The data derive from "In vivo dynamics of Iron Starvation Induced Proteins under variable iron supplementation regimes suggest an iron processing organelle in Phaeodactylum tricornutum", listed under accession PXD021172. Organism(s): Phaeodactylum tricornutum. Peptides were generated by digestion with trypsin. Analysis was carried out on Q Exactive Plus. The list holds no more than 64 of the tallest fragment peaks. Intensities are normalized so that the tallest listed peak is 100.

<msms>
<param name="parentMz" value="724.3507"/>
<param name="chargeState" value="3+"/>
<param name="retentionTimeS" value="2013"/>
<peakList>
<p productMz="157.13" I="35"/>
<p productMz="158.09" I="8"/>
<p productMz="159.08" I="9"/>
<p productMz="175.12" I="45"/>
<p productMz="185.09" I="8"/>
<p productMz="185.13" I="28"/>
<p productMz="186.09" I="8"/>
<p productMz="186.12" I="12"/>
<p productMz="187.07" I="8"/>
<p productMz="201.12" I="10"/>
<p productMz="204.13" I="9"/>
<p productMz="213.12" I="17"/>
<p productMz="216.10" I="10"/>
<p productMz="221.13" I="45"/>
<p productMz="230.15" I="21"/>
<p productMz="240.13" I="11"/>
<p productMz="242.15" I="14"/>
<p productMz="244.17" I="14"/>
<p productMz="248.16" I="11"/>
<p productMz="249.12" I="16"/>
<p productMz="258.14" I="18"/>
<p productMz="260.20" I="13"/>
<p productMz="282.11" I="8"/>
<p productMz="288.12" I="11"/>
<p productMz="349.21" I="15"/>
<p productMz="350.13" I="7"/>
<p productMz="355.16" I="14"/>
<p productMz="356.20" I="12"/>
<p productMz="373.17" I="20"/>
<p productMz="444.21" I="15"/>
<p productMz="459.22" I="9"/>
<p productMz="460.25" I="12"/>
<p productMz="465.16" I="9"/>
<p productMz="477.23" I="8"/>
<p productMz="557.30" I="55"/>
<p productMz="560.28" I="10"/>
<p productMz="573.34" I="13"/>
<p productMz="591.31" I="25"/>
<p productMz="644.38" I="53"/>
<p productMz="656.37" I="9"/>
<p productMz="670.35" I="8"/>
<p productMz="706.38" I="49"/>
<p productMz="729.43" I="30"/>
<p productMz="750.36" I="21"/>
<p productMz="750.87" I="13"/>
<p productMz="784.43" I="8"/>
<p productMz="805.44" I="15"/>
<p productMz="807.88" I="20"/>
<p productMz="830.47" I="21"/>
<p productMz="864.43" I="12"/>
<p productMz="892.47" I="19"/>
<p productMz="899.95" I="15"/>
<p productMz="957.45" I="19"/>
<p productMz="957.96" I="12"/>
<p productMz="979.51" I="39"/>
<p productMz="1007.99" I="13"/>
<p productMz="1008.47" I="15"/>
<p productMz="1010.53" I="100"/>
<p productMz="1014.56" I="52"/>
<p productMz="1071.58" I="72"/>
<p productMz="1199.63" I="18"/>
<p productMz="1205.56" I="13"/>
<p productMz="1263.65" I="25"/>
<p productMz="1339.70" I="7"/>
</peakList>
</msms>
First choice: (cam)-VTDAIDC(cam)GSGKPEQVPLGDR (confidence 85%) or another sequence or form (confidence 15%)
PTMs: carbamidomethylation on the N-terminus and carbamidomethylation on C7
Molecular formula: C89H147N27O34S
Monoisotopic mass: 2170.0324 Da
Mass error: -1.0 ppm
Bonds covered: 13 of 19
Interpreted peaks: 158.09: y1-NH3+, 175.12: y1+, 230.15: a2+, 240.13: b2-H2O+, 258.14: b2+, 288.12: int(TDA), 355.16: b3-H2O+, 373.17: b3+, 444.21: b4+, 460.25: y4+, 557.30: b5+, 656.37: y6+, 670.35: y13++, 750.36: y14++, 784.43: y7+, 807.88: b15++, 864.43: y16++, 899.95: y17++, 957.45: y18++, 1007.99: y19++, 1010.53: y9+, 1339.70: y13+